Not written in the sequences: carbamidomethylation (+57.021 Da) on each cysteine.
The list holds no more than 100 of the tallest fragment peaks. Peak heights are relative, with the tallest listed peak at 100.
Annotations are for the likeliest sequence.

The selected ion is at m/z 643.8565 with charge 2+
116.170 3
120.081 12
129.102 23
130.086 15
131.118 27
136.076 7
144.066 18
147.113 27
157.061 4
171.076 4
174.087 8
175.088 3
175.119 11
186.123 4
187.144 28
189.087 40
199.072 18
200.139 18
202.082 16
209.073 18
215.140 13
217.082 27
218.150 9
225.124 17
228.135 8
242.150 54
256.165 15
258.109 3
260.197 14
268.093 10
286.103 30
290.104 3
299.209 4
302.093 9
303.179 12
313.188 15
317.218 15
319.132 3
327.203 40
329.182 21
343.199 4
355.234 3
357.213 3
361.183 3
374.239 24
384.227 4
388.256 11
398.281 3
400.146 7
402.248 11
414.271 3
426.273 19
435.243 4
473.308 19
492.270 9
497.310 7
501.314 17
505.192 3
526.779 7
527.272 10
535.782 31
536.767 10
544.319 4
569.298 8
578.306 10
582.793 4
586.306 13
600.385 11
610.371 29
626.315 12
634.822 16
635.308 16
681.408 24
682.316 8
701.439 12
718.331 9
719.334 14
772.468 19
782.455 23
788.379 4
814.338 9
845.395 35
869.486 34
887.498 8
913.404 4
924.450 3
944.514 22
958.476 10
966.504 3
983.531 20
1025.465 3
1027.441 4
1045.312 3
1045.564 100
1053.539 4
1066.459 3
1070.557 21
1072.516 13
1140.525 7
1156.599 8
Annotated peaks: y1 at 175.119, b2-NH3 at 225.124, int. VGA at 228.135, b2 at 242.150, int. VVG at 256.165, y3 at 303.179, int. VVGA at 327.203, b3 at 343.199, int. VVVG at 355.234, y4 at 402.248, y9-H2O²⁺ at 435.243, y5 at 501.314, y12-H2O²⁺ at 578.306, y6 at 600.385, y7 at 701.439, y8 at 772.468, y9-H2O at 869.486, y9 at 887.498, y10 at 944.514, y11 at 1045.564, y12-NH3 at 1156.599
Leading candidate: IQTGDATVVVGAR - high, 99%
PTMs: none; Theoretical neutral mass: 1285.6990 Da; Bonds covered: 10 of 12; Source protein: Replication restart protein PriA (priA, A0A3S6QQV6); Residues: 351-363; Species: Liquorilactobacillus hordei; Neutral mass: 1285.698 Da; Residues the ladder does not order: I1-Q2, G11-A12
Another precursor seems to contribute: TLNIGSMAHSAGK, charge 2, m/z 643.83; its peaks: y1 at 147.113, b2 at 215.140, b3 at 329.182, y9 at 845.395, y10 at 958.476, y11 at 1072.516

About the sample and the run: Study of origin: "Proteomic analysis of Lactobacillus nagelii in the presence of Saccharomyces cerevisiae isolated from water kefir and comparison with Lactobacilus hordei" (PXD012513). Conditions of this sample: organism: Liquorilactobacillus hordei; strain: TMW 1.1822; material: whole culture cells; treatment: none (single culture); time: 10 hour; medium: water kefir medium. Proteins were proteolysed with trypsin. The spectra come from Q Exactive HF, and fragmentation was by HCD.